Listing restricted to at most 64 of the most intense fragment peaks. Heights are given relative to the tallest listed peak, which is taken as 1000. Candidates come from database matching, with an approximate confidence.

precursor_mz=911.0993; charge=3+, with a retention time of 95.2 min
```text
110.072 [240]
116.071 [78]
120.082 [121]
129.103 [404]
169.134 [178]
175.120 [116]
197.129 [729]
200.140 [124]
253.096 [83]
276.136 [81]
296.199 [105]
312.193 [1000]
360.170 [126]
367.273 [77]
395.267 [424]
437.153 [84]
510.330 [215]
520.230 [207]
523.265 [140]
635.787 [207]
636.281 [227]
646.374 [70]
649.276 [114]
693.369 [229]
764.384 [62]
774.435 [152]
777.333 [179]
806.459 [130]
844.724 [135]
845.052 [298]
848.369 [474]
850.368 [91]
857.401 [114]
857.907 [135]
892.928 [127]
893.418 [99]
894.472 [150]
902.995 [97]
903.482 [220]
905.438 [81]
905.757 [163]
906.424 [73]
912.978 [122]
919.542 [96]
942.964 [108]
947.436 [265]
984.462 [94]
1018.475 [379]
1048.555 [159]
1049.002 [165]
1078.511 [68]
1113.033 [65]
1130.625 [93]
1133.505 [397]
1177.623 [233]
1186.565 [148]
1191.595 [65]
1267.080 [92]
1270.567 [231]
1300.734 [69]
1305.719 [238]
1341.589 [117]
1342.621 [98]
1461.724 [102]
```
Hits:
- AKC[+57.0215]FEKNEAIQAAHDAVAQEGQC[+57.0215]R | high, 99%
PTMs: carbamidomethylation on C3 and carbamidomethylation on C23; Chemical formula: C112H179N37O39S2; Theoretical neutral mass: 2730.2602 Da; Source protein: Ubiquitin carboxyl-terminal hydrolase isozyme L1 (UCHL1, P09936); Protein positions: 130-153; Taxon: Homo sapiens
Peak assignments: 110.072 -> H immonium; 120.082 -> F immonium; 175.120 -> y1; 200.140 -> b2; 360.170 -> b3; 437.153 -> int(C[+57.0215]FE); 520.230 -> y4; 635.787 -> y11^2; 636.281 -> b5; 649.276 -> y5; 764.384 -> b6; 777.333 -> y6; 844.724 -> y22^3; 845.052 -> y22^3 isotope; 848.369 -> y7; 857.401 -> b15^2; 857.907 -> b15^2 isotope; 892.928 -> b16^2; 905.438 -> precursor-NH3^3; 947.436 -> y8; 984.462 -> y18^2; 1018.475 -> y9; 1078.511 -> b9; 1113.033 -> y20^2; 1133.505 -> y10; 1186.565 -> y21^2; 1191.595 -> b10; 1270.567 -> y11; 1341.589 -> y12; 1461.724 -> b13
Looks chimeric with: FQGGKKEELIGIAYNR (2+, m/z 912.00): 276.136 -> b2; 523.265 -> y4; 646.374 -> b6; 693.369 -> y6; 806.459 -> y7; 919.542 -> y8; 1130.625 -> b10; 1177.623 -> y10; 1300.734 -> b12; 1305.719 -> y11

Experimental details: Species sampled: Homo sapiens. The sample: material: cell line; strain: IOSE397. The proteins were cleaved with trypsin. The method of fragmentation was HCD.